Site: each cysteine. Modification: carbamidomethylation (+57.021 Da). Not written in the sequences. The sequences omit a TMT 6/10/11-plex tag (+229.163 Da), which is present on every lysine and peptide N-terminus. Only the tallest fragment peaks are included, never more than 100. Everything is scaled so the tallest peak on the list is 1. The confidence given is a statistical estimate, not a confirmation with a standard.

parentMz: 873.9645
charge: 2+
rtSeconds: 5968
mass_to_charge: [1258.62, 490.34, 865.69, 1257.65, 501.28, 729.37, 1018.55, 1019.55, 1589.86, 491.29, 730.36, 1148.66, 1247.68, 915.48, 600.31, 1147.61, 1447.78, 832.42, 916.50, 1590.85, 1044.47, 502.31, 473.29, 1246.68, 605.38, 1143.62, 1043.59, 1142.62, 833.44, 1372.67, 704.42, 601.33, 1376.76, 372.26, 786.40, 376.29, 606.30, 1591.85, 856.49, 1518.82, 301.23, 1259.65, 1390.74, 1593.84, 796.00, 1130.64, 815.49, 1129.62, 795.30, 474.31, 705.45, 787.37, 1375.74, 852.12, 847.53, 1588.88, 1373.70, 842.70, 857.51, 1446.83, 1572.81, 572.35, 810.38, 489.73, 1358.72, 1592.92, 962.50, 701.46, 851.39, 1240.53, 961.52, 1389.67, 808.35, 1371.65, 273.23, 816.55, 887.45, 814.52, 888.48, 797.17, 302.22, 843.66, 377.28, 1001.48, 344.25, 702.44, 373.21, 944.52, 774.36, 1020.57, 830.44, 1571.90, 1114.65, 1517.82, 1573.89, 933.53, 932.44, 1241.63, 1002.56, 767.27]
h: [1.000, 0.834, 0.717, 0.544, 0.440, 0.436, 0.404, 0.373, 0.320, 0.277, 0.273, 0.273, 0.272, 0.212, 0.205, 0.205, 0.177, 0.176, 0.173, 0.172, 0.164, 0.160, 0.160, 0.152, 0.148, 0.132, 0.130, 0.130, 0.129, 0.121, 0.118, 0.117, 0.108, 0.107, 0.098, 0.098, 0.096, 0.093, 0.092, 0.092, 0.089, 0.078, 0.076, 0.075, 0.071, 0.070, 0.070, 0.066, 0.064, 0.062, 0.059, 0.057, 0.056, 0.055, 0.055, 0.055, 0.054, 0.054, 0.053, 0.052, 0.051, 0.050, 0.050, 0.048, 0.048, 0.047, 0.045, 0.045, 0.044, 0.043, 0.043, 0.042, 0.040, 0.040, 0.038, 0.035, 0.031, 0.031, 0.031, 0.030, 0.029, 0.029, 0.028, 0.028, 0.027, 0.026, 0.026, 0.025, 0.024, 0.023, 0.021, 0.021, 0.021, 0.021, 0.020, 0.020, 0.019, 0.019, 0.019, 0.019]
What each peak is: y1 376.29 | y2 490.34 | y3 605.38 | y4 704.42 | y5 832.42 | y6 961.52 | y7 1018.55 | y8 1147.61 | y9 1246.68 | y10 1375.74 | y11 1446.83 | b1 301.23 | b2 372.26 | b3 501.28 | b4 600.31 | b5 729.37 | b6 786.40 | b7 915.48 | b8 1043.59 | b9 1142.62 | b10 1257.65 | b11 1371.65 | y5-H2O 814.52 | y5-NH3 815.49 | y6-NH3 944.52 | y7-NH3 1001.48 | y8-H2O 1129.62 | y8-NH3 1130.64 | y10-NH3 1358.72 | b10-NH3 1240.53 | a1 273.23 | a2 344.25 | a4 572.35 | a5 701.46 | a7 887.45 | a9 1114.65 | a3 or y2-NH3 473.29 | b2 M+1 373.21 | y1 M+1 377.28 | y2 M+1 491.29 | b3 M+1 502.31 | y4 M+1 705.45 | b6 M+1 787.37 | y5-NH3 M+1 816.55 | y7-NH3 M+1 1002.56 | b10-NH3 M+1 1241.63
Peptide matches:
1. AAEVEGEQVDNK, probability 99%
Modifications: only the fixed ones | Calculated mass: 1745.9201 Da | Precursor error: -3.3 ppm | Matched intensity: 49% | Backbone bonds with an ion: 11 of 11 | From protein: Mitochondrial proton/calcium exchanger protein (Letm1, Q5XIN6) | Protein positions: 451-462 | Precursor neutral mass: 1745.914 Da | Order taken from the database: none

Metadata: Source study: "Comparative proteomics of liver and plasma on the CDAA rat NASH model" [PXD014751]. The sample is from Rattus norvegicus. Sample details: strain: Han Wistar (RjHan:WI); time: 12 weeks on diet; diet: CDAA and CSAA animals mixed in one TMT plex. Proteolytic enzyme: trypsin. Fragmentation by CID; spectra measured on Orbitrap Fusion Lumos. MS2 resolution: low (0.5 m/z tolerance).